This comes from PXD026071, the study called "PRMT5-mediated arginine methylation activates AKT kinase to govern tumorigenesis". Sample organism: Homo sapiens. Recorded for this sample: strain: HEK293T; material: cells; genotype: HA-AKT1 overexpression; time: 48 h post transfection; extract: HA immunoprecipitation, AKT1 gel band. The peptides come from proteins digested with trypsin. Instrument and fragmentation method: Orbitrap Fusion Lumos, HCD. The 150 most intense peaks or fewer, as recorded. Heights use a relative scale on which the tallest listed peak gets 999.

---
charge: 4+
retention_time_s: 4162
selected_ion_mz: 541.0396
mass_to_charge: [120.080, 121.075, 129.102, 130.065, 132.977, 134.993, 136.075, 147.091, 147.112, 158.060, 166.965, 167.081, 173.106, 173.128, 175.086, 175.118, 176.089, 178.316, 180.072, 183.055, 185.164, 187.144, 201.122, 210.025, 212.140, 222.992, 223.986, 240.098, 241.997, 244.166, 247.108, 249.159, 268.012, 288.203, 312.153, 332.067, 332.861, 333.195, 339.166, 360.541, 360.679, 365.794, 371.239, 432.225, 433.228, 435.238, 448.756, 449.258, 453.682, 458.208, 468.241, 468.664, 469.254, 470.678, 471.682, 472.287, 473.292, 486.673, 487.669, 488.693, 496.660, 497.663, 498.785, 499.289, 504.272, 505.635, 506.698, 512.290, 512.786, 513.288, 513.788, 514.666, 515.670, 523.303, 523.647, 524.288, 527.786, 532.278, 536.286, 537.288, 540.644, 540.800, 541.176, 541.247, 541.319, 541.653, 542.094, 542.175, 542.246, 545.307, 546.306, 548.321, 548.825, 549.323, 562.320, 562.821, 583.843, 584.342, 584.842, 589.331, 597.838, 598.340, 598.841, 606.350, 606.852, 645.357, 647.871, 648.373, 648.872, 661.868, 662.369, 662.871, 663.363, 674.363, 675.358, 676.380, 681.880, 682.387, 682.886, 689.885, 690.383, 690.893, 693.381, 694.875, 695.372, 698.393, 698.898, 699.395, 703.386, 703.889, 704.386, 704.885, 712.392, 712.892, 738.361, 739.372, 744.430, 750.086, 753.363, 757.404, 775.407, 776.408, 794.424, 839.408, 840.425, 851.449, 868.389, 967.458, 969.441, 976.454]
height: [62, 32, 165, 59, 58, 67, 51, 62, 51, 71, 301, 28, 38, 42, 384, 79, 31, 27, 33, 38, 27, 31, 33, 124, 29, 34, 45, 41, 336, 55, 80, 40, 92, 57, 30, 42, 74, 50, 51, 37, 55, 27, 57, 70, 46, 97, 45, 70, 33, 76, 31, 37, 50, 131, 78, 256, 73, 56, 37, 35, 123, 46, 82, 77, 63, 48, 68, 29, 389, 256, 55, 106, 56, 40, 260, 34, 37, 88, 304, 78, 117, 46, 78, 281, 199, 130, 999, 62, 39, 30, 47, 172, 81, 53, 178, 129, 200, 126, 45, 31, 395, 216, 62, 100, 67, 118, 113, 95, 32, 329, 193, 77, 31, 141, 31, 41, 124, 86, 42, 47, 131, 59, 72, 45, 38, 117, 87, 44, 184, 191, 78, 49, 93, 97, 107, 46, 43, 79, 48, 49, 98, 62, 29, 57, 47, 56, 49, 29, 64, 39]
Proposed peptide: VARELGRNQVAQTW[Oxidation]TM[Oxidation]LR
Confidence: high, 90%
Modifications: oxidation on W14 and oxidation on M16 | Theoretical neutral mass: 2160.1222 Da | Precursor error: +3.3 ppm | Share of listed intensity explained: 33% | Backbone bonds with an ion: 10 of 17 | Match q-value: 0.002 | Protein match: GATOR2 complex protein WDR24 (WDR24, Q96S15) | Organism: Homo sapiens | Neutral mass: 2160.129 Da
Annotation: y1+ 175.12; y2+ 288.20; y5-H2O++ 360.68; y3-CH4SO+ 371.24; y3+ 435.24; b8++ 448.76; y4-CH4SO+ 472.29; y4-CH4SO+ iso1 473.29; b9-NH3++ 504.27; b9++ 512.79; b9++ iso1 513.29; b9++ iso2 513.79; y4+ 536.29; y4+ iso1 537.29; b10++ 562.32; b10++ iso1 562.82; b11-NH3++ 589.33; b11++ 597.84; b11++ iso1 598.34; b11++ iso2 598.84; b12++ 661.87; b12++ iso1 662.37; b12++ iso2 662.87; y5-CH4SO+ 674.36; b13-H2O++ 703.39; b13-H2O++ iso1 703.89; b13-H2O++ iso2 704.39; b13-H2O++ iso3 704.89; b13++ 712.39; b13++ iso1 712.89; y5+ 738.36; y6-CH4SO+ 775.41; y6-CH4SO+ iso1 776.41; y6+ 839.41; y7+ 967.46